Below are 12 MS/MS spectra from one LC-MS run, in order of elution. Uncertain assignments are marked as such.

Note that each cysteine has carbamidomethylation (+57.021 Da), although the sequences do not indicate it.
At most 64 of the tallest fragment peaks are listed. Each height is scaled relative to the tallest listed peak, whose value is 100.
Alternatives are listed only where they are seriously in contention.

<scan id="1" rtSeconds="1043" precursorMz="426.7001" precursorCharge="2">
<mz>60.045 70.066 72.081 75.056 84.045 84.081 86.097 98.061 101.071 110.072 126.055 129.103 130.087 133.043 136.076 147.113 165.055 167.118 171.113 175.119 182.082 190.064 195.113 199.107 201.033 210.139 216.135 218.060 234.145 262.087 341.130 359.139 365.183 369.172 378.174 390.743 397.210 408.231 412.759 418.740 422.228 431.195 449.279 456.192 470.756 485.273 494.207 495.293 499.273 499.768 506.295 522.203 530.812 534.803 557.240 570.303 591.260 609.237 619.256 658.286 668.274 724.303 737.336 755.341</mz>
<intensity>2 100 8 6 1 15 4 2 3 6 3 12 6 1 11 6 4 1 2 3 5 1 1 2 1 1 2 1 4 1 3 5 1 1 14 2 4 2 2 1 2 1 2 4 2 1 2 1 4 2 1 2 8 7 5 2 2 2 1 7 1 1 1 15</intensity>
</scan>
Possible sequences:
- PPTCYSK (99%)
Bond coverage: 6 of 6
Annotation:
60.045  imm(S)
70.066  imm(P)
84.081  imm(K-NH3)
129.103  y1-H2O
130.087  y1-NH3
133.043  imm(C(cam))
136.076  imm(Y)
147.113  y1
167.118  a2
171.113  internal-PT-CO
195.113  b2
199.107  internal-PT
216.135  y2-H2O
234.145  y2
262.087  internal-TC
341.130  internal-PTC-H2O
359.139  internal-PTC
369.172  y6-H2O++
378.174  y6++
397.210  y3
456.192  b4
522.203  internal-PTCY
557.240  y4
591.260  a5
609.237  internal-PTCYS
619.256  b5
658.286  y5
737.336  y6-H2O
755.341  y6

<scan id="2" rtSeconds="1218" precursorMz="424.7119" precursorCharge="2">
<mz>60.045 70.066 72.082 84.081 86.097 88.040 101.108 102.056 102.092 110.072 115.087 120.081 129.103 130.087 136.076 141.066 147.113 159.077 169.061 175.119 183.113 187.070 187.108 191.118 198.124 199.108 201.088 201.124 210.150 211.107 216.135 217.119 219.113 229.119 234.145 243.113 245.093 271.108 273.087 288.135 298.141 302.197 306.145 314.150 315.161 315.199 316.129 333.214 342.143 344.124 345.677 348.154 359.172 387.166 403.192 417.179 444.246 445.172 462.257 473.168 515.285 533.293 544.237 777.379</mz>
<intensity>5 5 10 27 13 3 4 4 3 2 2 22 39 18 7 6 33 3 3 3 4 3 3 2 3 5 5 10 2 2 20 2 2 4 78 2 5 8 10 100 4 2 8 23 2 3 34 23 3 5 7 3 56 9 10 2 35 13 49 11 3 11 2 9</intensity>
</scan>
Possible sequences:
- AD(-h2o)FAEVSK (85%)
Bond coverage: 7 of 7
Annotation:
60.045  imm(S)
72.082  imm(V)
84.081  imm(K-NH3)
101.108  imm(K)
102.056  imm(E)
120.081  imm(F)
129.103  y1-H2O
130.087  y1-NH3
141.066  a2
147.113  y1
169.061  b2
187.108  internal-VS
191.118  internal-FA-CO
201.088  internal-AE
201.124  internal-EV-CO
211.107  internal-EV-H2O
216.135  y2-H2O
217.119  y2-NH3
219.113  internal-FA
229.119  internal-EV
234.145  y2
245.093  internal-D(-h2o)F
288.135  a3
316.129  b3
333.214  y3
348.154  internal-FAE
359.172  a4
387.166  b4
444.246  y4-H2O
445.172  internal-D(-h2o)FAE
462.257  y4
515.285  y5-H2O
533.293  y5
777.379  y7

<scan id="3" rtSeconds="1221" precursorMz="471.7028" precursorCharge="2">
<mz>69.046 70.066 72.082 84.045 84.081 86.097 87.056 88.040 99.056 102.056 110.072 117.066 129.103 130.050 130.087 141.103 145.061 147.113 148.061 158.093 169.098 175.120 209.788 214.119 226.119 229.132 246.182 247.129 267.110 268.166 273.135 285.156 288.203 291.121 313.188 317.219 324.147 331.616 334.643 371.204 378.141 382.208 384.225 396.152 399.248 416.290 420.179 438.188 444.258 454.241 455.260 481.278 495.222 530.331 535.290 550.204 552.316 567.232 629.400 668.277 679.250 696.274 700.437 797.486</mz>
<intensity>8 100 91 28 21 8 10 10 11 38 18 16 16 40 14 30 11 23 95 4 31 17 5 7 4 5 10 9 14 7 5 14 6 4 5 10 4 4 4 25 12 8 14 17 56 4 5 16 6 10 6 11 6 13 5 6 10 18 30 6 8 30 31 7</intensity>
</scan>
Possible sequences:
- NWHEEVE (95%)
Bond coverage: 4 of 6
Annotation:
72.082  imm(V)
84.045  imm(E-H2O)
87.056  a1
102.056  imm(E)
110.072  imm(H)
130.050  y1-H2O
148.061  y1
247.129  y2
273.135  a2
378.141  internal-HEE-H2O
396.152  internal-HEE
420.179  b3-H2O
438.188  b3
495.222  internal-HEEV
550.204  b4-NH3
567.232  b4
668.277  a5
679.250  b5-NH3
696.274  b5

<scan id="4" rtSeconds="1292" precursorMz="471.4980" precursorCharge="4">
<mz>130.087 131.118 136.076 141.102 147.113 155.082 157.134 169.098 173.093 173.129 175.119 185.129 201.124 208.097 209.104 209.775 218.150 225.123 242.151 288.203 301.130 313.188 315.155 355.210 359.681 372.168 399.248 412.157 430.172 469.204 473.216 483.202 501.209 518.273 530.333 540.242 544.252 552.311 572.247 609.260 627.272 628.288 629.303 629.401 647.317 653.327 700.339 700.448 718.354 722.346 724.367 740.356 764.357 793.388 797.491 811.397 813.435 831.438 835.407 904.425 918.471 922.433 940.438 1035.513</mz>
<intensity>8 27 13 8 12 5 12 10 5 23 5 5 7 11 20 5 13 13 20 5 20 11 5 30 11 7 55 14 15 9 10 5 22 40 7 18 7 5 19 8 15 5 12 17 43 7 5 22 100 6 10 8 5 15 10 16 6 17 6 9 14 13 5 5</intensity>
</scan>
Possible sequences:
- LQALKED(-h2o)GGASLAEYHAK (65%)
- LQALKE(-h2o)DGGASLAEYHAK (20%)
Same sequence; the site is what is uncertain.
Protein match: Apolipoprotein A-I (APOA1, A0A452S0P0)
Annotation (first sequence):
130.087  y1-NH3
136.076  imm(Y)
147.113  y1
157.134  internal-AL-CO
185.129  internal-AL
201.124  y2-NH3
209.104  internal-HA
218.150  y2
225.123  b2-NH3
242.151  b2
301.130  internal-YH
313.188  b3
315.155  y5-H2O++
355.210  y3
359.681  y6++
372.168  internal-YHA
430.172  internal-EYH
501.209  internal-AEYH
518.273  y4
629.303  y5-H2O
647.317  y5
700.339  y6-H2O
718.354  y6
813.435  y7-H2O
831.438  y7
918.471  y8
1035.513  b11-NH3

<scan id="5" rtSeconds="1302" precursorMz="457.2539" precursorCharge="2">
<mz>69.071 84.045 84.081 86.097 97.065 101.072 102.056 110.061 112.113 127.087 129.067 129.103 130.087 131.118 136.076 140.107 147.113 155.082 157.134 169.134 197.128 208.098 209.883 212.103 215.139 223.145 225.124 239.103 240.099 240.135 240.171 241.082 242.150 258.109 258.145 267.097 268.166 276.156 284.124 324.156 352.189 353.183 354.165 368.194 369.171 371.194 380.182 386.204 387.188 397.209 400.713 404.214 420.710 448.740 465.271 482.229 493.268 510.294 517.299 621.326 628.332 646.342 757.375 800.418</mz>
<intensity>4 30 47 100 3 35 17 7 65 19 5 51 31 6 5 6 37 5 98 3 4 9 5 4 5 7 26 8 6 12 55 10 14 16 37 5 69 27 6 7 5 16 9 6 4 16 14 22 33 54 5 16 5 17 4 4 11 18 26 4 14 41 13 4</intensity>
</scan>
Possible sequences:
- (+26)-LQELQEK (85%)
Bond coverage: 6 of 6
Annotation:
84.045  imm(E-H2O)
84.081  imm(K-NH3)
86.097  imm(L/I)
101.072  imm(Q)
102.056  imm(E)
112.113  a1
129.103  y1-H2O
130.087  y1-NH3
140.107  b1
147.113  y1
240.099  internal-QE-H2O
240.171  a2
242.150  internal-LQ
258.109  internal-QE
258.145  y2-H2O
268.166  b2
276.156  y2
353.183  internal-QEL-H2O
371.194  internal-QEL
380.182  b3-NH3
386.204  y3-H2O
387.188  y3-NH3
397.209  b3
404.214  y3
448.740  precursor-NH3++
493.268  b4-NH3
510.294  b4
517.299  y4
621.326  b5-NH3
628.332  y5-H2O
646.342  y5
757.375  y6-NH3

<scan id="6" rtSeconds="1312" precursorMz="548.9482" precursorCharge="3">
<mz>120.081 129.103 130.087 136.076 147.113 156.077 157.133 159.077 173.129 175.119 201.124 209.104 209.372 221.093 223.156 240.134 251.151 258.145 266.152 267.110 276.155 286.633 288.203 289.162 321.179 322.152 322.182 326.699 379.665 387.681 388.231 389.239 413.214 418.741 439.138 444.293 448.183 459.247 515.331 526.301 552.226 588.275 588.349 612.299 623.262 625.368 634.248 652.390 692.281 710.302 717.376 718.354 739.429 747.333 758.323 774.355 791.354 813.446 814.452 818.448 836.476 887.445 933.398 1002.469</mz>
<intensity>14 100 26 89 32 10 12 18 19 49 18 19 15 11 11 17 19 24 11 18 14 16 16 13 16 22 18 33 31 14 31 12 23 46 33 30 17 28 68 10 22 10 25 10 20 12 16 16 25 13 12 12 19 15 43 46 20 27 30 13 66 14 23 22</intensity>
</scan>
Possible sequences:
- (+26)-DCHLASVPSHAVVAR (80%)
Annotation:
175.119  y1
240.134  internal-ASV-H2O
258.145  internal-ASV
322.152  internal-PSH
326.699  y6++
418.741  y8++
439.138  b3
444.293  y4
515.331  y5
552.226  b4
623.262  b5
652.390  y6
692.281  b6-H2O
739.429  y7
791.354  b7-H2O
836.476  y8

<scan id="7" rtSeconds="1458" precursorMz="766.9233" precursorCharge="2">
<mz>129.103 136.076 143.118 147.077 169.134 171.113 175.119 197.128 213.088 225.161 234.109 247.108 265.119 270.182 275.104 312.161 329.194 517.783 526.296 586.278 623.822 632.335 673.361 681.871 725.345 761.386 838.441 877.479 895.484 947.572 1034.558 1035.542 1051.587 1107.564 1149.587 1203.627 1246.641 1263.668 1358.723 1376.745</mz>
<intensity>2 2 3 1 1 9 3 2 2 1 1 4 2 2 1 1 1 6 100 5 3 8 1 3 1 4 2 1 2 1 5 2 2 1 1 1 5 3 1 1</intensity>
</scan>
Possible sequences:
- AVVPDPVLRPCPGR (90%)
Bond coverage: 6 of 13
Annotation:
143.118  a2
169.134  internal-VP-CO
171.113  b2
175.119  y1
197.128  internal-VP
213.088  internal-PD
270.182  b3
329.194  y3
517.783  y9-NH3++
526.296  y9++
586.278  y5
623.822  y11-NH3++
632.335  y11++
673.361  y12-NH3++
681.871  y12++
838.441  y7-NH3
947.572  b9
1034.558  y9-NH3
1051.587  y9
1149.587  y10-NH3
1246.641  y11-NH3
1263.668  y11
1358.723  b13

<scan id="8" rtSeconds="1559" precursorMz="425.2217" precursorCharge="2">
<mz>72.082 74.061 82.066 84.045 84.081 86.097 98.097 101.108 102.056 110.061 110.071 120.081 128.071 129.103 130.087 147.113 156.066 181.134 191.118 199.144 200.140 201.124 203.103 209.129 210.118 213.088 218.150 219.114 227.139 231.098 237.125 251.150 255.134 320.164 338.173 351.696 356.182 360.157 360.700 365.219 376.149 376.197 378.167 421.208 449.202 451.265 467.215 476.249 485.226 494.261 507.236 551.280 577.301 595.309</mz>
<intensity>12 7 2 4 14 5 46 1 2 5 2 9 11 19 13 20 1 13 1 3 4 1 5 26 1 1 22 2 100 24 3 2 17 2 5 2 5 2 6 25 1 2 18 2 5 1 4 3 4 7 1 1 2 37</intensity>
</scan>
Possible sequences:
- (+26)-EVTEFAK (90%)
Bond coverage: 6 of 6
Annotation:
72.082  imm(V)
74.061  imm(T)
84.045  imm(E-H2O)
84.081  imm(K-NH3)
101.108  imm(K)
102.056  imm(E)
120.081  imm(F)
128.071  a1
129.103  y1-H2O
130.087  y1-NH3
147.113  y1
156.066  b1
191.118  internal-FA-CO
200.140  y2-H2O
201.124  y2-NH3
203.103  internal-TE-CO
213.088  internal-TE-H2O
218.150  y2
219.114  internal-FA
227.139  a2
231.098  internal-TE
237.125  b2-H2O
255.134  b2
338.173  b3-H2O
356.182  b3
360.157  internal-TEF-H2O
365.219  y3
378.167  internal-TEF
449.202  internal-TEFA
467.215  b4-H2O
476.249  y4-H2O
485.226  b4
494.261  y4
577.301  y5-H2O
595.309  y5

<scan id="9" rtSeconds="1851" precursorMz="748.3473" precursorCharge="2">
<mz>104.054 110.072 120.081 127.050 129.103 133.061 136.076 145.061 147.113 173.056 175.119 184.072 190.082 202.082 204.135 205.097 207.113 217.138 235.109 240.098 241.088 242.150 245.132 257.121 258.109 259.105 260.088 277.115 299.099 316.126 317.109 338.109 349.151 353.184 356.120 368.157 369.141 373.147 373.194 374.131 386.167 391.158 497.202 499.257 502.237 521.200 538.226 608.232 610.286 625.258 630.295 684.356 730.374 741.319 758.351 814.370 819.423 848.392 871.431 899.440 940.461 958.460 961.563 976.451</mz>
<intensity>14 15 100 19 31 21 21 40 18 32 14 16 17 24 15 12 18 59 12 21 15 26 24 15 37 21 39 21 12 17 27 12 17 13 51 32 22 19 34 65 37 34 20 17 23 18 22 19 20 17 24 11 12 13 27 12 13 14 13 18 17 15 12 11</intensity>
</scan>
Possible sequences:
- MLQEQQLSFGGSGN (99%)
Bond coverage: 11 of 13
Annotation:
104.054  imm(M)
120.081  imm(F)
127.050  internal-GS-H2O
133.061  y1
145.061  internal-GS
173.056  y2-NH3
184.072  internal-GGS-H2O
190.082  y2
202.082  internal-GGS
205.097  internal-FG
207.113  internal-SF-CO
217.138  a2
235.109  internal-SF
240.098  internal-QE-H2O
242.150  internal-LQ
245.132  b2
258.109  internal-QE
259.105  y3-H2O
260.088  y3-NH3
277.115  y3
316.126  y4-H2O
317.109  y4-NH3
349.151  internal-SFGG
368.157  internal-QEQ-H2O
373.147  y5-H2O
373.194  b3
374.131  y5-NH3
386.167  internal-QEQ
391.158  y5
502.237  b4
521.200  y6-NH3
538.226  y6
608.232  y7-NH3
625.258  y7
630.295  b5
741.319  b6-NH3
758.351  b6
848.392  y9-H2O
871.431  b7
940.461  b8-H2O
958.460  b8
976.451  y10-H2O

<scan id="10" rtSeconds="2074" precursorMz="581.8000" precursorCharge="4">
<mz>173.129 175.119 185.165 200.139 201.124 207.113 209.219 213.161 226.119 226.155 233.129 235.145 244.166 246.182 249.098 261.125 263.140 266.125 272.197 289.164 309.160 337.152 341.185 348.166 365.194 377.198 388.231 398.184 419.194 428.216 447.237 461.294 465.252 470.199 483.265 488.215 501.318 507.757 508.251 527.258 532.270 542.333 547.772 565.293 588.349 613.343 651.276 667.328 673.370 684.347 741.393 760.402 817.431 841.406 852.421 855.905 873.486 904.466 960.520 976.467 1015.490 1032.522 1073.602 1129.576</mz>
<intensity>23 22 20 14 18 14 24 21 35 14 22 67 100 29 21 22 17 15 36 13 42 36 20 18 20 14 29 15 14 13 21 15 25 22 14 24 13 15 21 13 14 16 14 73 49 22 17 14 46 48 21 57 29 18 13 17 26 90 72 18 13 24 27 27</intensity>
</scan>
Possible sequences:
- QHVVYGPWNLPQSGFSHLTR as its M+1 isotope (98%)
Bond coverage: 9 of 19
Annotation:
175.119  y1
249.098  b2-NH3
266.125  b2
348.166  b3-NH3
365.194  b3
377.198  y10+++
398.184  internal-PWN
447.237  b4-NH3
507.757  y9-H2O++
508.251  y9-NH3++
565.293  y10++
613.343  y5
667.328  b6-NH3
684.347  b6
817.431  y7
904.466  y8
1015.490  y9-NH3
1032.522  y9
1129.576  y10

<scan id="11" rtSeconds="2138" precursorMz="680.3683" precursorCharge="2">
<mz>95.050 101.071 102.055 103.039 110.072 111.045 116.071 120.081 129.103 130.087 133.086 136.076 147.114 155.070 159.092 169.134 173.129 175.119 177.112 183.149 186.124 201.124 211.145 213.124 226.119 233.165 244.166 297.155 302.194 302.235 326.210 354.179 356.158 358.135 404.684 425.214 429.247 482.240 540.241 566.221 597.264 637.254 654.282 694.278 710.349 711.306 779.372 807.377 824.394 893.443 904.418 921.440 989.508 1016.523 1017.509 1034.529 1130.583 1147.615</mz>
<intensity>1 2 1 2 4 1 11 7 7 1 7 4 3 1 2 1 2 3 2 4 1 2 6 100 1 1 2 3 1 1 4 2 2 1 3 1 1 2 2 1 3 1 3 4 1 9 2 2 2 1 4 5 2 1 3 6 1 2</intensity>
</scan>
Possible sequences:
- GPAQQDNPLILPP (99%)
Bond coverage: 9 of 12
Annotation:
101.071  imm(Q)
116.071  y1
183.149  internal-PL-CO
211.145  internal-PL
213.124  y2
226.119  b3
297.155  internal-PAQ
326.210  y3
354.179  b4
358.135  internal-QDN
425.214  internal-PAQQ
482.240  b5
540.241  internal-PAQQD
597.264  b6
654.282  internal-PAQQDN
694.278  b7-NH3
711.306  b7
904.418  b9-NH3
921.440  b9
1016.523  b10-H2O
1017.509  b10-NH3
1034.529  b10
1130.583  b11-NH3
1147.615  b11

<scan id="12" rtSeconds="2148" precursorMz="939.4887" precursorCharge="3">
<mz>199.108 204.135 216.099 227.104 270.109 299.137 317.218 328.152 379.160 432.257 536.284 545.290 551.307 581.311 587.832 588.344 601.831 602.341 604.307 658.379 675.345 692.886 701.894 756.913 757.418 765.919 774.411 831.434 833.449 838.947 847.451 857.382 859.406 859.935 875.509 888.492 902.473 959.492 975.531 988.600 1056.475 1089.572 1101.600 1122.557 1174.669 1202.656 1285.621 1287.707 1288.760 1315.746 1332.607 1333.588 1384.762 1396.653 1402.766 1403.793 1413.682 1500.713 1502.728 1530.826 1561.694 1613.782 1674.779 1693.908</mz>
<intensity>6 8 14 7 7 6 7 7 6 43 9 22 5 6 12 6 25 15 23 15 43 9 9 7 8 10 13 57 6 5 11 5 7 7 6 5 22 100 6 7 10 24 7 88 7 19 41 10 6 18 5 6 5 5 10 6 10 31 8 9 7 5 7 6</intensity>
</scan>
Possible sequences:
- TPEPRPPLSNLLSQYYGAGVAGDSGLR as its M+1 isotope (99%)
Bond coverage: 18 of 26
Annotation:
199.108  b2
216.099  internal-SQ
227.104  internal-PE
328.152  b3
379.160  internal-SQY
432.257  y4
536.284  b10-H2O++
545.290  b10++
581.311  b5
601.831  b11++
604.307  y6
658.379  b12++
675.345  y7
692.886  b13-H2O++
701.894  b13++
756.913  b14-H2O++
757.418  b14-H2O++ M+1
765.919  b14++
774.411  y8
831.434  y9
847.451  b15++
888.492  b8
902.473  y10
959.492  y11
975.531  b9
1089.572  b10
1122.557  y12
1174.669  a11
1202.656  b11
1285.621  y13
1315.746  b12
1384.762  b13-H2O
1396.653  y14-NH3
1402.766  b13
1413.682  y14
1500.713  y15
1530.826  b14
1693.908  b15

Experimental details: Sample: Ursus arctos arctos. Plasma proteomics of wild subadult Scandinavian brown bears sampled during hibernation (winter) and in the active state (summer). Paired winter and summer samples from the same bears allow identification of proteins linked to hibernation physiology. EDTA plasma denatured with deoxycholate, reduced, alkylated, 50K MWCO filtration, permeate trypsin digested, StageTip desalted; nanoLC (C18, 60 min gradient) Q Exactive HF, data-dependent top-20 HCD, positive mode. Sample details: material: blood plasma (EDTA); extract: 50K MWCO filter permeate. Enzymatic digestion was performed using trypsin. Spectra were recorded on Q Exactive HF using HCD fragmentation.